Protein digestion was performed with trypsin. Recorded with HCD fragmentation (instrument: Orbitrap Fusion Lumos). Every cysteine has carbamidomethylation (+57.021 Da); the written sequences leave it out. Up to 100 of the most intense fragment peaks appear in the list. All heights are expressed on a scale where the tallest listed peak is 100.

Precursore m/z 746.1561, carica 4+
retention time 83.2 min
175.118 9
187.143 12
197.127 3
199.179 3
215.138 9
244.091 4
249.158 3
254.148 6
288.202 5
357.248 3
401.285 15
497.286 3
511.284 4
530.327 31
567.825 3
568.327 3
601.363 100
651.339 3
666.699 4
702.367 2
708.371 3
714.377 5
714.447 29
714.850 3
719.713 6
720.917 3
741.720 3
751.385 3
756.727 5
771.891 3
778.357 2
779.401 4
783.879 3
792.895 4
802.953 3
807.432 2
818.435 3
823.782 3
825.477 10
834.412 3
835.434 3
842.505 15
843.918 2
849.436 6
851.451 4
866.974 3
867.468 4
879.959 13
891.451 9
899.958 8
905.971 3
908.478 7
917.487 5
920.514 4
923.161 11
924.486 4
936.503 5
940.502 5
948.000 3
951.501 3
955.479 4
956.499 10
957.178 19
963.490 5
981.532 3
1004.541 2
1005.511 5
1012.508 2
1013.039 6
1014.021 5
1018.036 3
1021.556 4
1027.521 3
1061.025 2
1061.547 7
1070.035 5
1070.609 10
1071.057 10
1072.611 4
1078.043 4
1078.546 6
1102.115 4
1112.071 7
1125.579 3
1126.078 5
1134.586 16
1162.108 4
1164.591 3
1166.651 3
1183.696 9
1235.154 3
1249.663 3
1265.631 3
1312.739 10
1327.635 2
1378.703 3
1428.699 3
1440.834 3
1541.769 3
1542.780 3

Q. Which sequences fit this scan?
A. LTGLEHEKLLDEYKELLDQIAELLR [very strong]

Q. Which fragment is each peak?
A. y1 at 175.118, a2 at 187.143, b2-H2O at 197.127, b2 at 215.138, internal DQ at 244.091, b3-H2O at 254.148, y2 at 288.202, y3 at 401.285, b9++ at 511.284, y4 at 530.327, b10++ at 567.825, b10++ 13C at 568.327, y5 at 601.363, b6 at 651.339, y6 at 714.447, y12++ at 720.917, b19+++ at 756.727, y7-NH3 at 825.477, b14++ at 835.434, y7 at 842.505, y14++ at 866.974, y14++ 13C at 867.468, b8-NH3 at 891.451, b15++ at 899.958, b8 at 908.478, y23+++ at 923.161, y15++ at 924.486, b24+++ at 936.503, y8-NH3 at 940.502, b16++ at 956.499, b9-NH3 at 1004.541, b17++ at 1013.039, b9 at 1021.556, b18-H2O++ at 1061.547, y9 at 1070.609, b19-H2O++ at 1125.579, b19-NH3++ at 1126.078, b19++ at 1134.586, y10 at 1183.696, b11 at 1249.663, y11 at 1312.739, b12 at 1378.703, y12 at 1440.834, b13 at 1541.769, b13 13C at 1542.780

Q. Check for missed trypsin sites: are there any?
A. The sequence shows 2: after K8 and K14.